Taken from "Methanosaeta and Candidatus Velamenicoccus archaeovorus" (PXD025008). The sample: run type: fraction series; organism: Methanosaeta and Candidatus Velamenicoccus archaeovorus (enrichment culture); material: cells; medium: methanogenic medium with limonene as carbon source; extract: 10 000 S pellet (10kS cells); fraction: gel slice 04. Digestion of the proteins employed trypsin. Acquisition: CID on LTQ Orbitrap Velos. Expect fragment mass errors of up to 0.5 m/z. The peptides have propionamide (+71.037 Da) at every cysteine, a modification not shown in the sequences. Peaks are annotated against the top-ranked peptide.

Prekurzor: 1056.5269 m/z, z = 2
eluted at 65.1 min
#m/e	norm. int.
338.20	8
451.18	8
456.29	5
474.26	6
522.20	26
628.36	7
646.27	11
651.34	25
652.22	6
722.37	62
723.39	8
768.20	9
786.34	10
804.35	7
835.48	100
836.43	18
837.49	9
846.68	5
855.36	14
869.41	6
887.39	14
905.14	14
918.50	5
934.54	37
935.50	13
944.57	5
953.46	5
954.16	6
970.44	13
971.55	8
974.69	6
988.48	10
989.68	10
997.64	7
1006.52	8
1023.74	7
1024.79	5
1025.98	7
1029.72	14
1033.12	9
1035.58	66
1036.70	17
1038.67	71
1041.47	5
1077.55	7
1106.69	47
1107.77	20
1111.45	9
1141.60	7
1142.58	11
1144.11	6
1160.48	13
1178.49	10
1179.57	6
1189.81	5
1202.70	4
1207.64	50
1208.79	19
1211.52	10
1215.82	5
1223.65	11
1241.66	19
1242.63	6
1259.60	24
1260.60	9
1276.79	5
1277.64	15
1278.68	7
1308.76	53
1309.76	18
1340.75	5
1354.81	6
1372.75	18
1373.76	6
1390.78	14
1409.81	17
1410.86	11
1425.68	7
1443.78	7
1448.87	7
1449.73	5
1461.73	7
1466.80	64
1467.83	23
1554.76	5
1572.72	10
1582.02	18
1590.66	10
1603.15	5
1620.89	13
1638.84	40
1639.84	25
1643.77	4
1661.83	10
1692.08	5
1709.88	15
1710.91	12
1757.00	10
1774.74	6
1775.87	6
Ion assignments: 338.20 y2, 451.18 y3, 456.29 b5-H2O, 474.26 b5, 522.20 y4, 628.36 b7-H2O, 646.27 b7, 651.34 y5, 652.22 y5 iso1, 722.37 y6, 723.39 y6 iso1, 786.34 b9-H2O, 804.35 b9, 835.48 y7, 836.43 y7 iso1, 855.36 y17 2+, 887.39 b10-H2O, 905.14 y18 2+, 934.54 y8, 935.50 y8 iso1, 953.46 y19-H2O 2+, 988.48 b11-H2O, 1006.52 b11, 1035.58 y9, 1036.70 y9 iso1, 1077.55 b12, 1106.69 y10, 1107.77 y10 iso1, 1160.48 b13-H2O, 1178.49 b13, 1179.57 b13 iso1, 1189.81 y11-H2O, 1207.64 y11, 1208.79 y11 iso1, 1259.60 b14-H2O, 1260.60 b14-H2O iso1, 1277.64 b14, 1278.68 b14 iso1, 1308.76 y12, 1309.76 y12 iso1, 1372.75 b15-H2O, 1373.76 b15-H2O iso1, 1390.78 b15, 1409.81 y13, 1410.86 y13 iso1, 1443.78 b16-H2O, 1448.87 y14-H2O, 1461.73 b16, 1466.80 y14, 1467.83 y14 iso1, 1572.72 b17-H2O, 1590.66 b17, 1620.89 y16-H2O, 1638.84 y16, 1639.84 y16 iso1, 1643.77 b18-H2O, 1661.83 b18, 1709.88 y17, 1710.91 y17 iso1, 1774.74 b19, 1775.87 b19 iso1
Ranking:
  TSDVAGDGTTTATVLAEAIYR: 0.99
Formula: C89H146N24O35 | Calculated mass: 2111.0382 Da | Matched intensity: 76% | Neutral mass: 2111.039 Da